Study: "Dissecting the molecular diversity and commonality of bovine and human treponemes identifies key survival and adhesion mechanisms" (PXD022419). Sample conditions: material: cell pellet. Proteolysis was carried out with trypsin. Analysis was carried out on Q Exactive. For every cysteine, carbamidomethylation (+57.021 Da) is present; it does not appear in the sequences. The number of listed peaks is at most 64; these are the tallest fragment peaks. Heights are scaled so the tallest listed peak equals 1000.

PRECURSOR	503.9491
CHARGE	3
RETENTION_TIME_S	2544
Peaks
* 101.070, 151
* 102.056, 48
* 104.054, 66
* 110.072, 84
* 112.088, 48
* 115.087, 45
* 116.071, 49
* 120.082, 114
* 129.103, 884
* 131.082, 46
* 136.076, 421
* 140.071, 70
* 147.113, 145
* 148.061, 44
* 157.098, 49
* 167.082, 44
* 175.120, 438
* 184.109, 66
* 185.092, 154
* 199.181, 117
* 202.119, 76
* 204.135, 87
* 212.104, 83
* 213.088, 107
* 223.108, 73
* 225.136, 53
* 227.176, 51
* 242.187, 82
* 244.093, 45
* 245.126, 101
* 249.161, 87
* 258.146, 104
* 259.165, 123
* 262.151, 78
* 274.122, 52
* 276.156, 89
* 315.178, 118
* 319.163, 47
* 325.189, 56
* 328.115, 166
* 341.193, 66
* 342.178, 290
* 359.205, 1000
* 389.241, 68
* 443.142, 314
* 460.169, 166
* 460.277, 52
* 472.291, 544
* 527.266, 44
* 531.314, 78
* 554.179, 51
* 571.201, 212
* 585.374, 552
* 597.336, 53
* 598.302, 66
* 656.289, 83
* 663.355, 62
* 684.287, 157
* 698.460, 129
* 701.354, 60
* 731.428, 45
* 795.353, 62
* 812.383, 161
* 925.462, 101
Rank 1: LKPDDDQLLLPSR
Chance of being right: 98%
Competing matches: -
Error: +3.7 ppm; Backbone bonds with an ion: 7 of 12; Protein match: UDP-N-acetylmuramoylalanine--D-glutamate ligase (murD, A0AA87NQ81); Location: 273-285; Order not shown by the fragments: L1-K2, P3-Q7
Assigned peaks: 101.07: Q immonium, 112.09: R-NH3 immonium, 175.12: y1, 242.19: b2, 245.13: y2-NH3, 262.15: y2, 328.12: int PDD, 341.19: y3-H2O, 342.18: y3-NH3, 359.21: y3, 443.14: int PDDD, 472.29: y4, 571.20: int PDDDQ, 585.37: y5, 684.29: int PDDDQL, 698.46: y6, 795.35: b7-NH3, 812.38: b7, 925.46: b8